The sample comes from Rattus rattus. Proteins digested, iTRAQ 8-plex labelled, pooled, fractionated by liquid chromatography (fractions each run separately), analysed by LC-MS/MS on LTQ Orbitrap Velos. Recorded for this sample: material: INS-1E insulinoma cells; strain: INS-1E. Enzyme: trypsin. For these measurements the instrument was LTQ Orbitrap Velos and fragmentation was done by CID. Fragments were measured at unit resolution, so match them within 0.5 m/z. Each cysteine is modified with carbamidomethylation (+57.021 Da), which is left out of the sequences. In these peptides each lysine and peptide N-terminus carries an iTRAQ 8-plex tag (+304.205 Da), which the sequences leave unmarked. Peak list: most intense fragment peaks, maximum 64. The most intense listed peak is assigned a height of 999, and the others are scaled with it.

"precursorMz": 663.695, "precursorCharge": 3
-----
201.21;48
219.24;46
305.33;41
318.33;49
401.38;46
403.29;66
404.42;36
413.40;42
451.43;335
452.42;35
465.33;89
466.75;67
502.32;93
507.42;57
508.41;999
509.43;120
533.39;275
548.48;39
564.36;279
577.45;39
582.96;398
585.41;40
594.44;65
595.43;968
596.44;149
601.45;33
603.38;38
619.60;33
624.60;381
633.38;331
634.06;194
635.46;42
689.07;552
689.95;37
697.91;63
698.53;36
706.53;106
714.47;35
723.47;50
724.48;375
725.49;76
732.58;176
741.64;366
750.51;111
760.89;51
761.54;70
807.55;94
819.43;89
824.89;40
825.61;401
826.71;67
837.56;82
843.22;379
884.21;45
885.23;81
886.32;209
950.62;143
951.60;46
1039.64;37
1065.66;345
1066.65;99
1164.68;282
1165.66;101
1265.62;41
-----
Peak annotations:
ion	m/z
y_1 +K	451.43
y_2 +G	508.41
y_3 +S	595.43
y_4 +E	724.48
y_5 +T	825.61
y_5++	413.40
y_7 +DV	1039.64
b_1 +C	465.33
b_2 +V	564.36
b_4 +VS	750.51
b_5 +S	837.56
b_6 +L	950.62
b_7 +D	1065.66
b_7++	533.39
b_8 +V	1164.68
b_8++	582.96
b_9 +T	1265.62
b_9++	633.38
b_10++ +E	697.91
b_11++ +S	741.64
y_4-H2O	706.53
y_5-H2O	807.55
b_5-H2O	819.43
b_9-H2O++	624.60
b_10-H2O++	689.07
a_3	635.46
b_11-H2O++ or b_4-H2O	732.58
y_1 isotope	452.42
y_2 isotope	509.43
y_3 isotope	596.44
y_4 isotope	725.49
y_5 isotope	826.71
b_6 isotope	951.60
b_7 isotope	1066.65
b_8 isotope	1165.66
Peptide call: CVVSSLDVTESGK
Conf.: high
Modifications: only the fixed ones | Share of listed intensity explained: 80% | Bonds covered: 11 of 12 | Neutral mass: 1988.063 Da | Order not fixed by the main ion series: V3-S4